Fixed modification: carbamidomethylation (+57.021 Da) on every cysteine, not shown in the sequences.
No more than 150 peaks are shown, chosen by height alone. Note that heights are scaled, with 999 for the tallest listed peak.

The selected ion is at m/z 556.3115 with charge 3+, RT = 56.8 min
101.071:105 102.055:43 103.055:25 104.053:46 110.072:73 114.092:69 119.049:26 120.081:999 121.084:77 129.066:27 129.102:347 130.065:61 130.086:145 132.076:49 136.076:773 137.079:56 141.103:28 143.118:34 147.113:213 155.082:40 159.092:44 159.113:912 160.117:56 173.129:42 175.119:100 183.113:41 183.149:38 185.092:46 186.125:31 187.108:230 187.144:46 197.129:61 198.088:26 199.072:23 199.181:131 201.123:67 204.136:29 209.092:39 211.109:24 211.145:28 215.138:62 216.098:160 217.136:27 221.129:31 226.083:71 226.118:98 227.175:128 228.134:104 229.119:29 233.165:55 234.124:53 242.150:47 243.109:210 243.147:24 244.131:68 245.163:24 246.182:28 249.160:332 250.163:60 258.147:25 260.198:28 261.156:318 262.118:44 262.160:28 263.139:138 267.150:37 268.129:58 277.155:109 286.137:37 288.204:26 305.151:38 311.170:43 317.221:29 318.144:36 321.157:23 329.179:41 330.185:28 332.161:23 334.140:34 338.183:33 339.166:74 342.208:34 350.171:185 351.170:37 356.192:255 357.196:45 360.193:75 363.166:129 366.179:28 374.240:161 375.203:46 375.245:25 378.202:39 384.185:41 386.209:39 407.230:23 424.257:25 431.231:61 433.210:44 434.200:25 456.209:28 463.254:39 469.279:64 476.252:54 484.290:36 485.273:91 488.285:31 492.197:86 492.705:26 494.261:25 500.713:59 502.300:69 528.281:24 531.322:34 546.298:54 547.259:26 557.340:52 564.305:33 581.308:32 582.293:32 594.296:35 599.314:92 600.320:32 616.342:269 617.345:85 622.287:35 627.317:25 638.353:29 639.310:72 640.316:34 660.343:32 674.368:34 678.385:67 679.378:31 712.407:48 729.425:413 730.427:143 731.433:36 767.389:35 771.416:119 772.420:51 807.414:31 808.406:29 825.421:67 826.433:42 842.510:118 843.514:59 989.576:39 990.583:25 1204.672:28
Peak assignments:
147.113 y1
261.156 y2
374.240 y3
502.300 y4
616.342 y5
729.425 y6
842.510 y7
989.576 y8
1204.672 y10
187.108 b2
350.171 b3
463.254 b4
564.305 b5
825.421 b7
129.102 y1-H2O
130.086 y1-NH3
243.147 y2-H2O
244.131 y2-NH3
484.290 y4-H2O
485.273 y4-NH3
599.314 y5-NH3
332.161 b3-H2O
546.298 b5-H2O
159.113 a2
187.144 int IT-CO
197.129 int IT-H2O
198.088 int TN-H2O
199.181 int LL-CO
215.138 int IT
216.098 int TN
227.175 int LL
228.134 int LN
234.124 int NF-CO
242.150 int QL
243.109 int NQ
249.160 int YI-CO
262.118 int NF
263.139 int VY
277.155 int YI
356.192 int LNQ
360.193 int YIT-H2O
363.166 int TNF
375.203 int NFL
378.202 int YIT
469.279 int LLNQ
476.252 int ITNF
488.285 int NFLL
101.071 imm. Q
120.081 imm. F
136.076 imm. Y
121.084 imm. F isotope
137.079 imm. Y isotope
160.117 a2 isotope
250.163 int YI-CO isotope
262.160 y2 isotope
351.170 b3 isotope
357.196 int LNQ isotope
375.245 y3 isotope
600.320 y5-NH3 isotope
617.345 y5 isotope
730.427 y6 isotope
731.433 y6 2nd isotope
843.514 y7 isotope
990.583 y8 isotope
Proposed sequence: SVYITNFLLNQLNK, probability 99%
PTMs: none; Calculated monoisotopic mass: 1665.9090 Da; Protein match: Dynein axonemal heavy chain 7 (DNAH7, Q8WXX0); Residues: 1983-1996; Observed mass: 1665.913 Da

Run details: The sample derives from Homo sapiens. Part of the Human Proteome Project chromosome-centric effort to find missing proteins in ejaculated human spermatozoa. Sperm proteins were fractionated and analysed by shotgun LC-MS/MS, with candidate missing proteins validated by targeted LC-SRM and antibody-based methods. Experimental condition: material: ejaculated spermatozoa. Proteolysis: trypsin. Spectra were acquired by HCD fragmentation.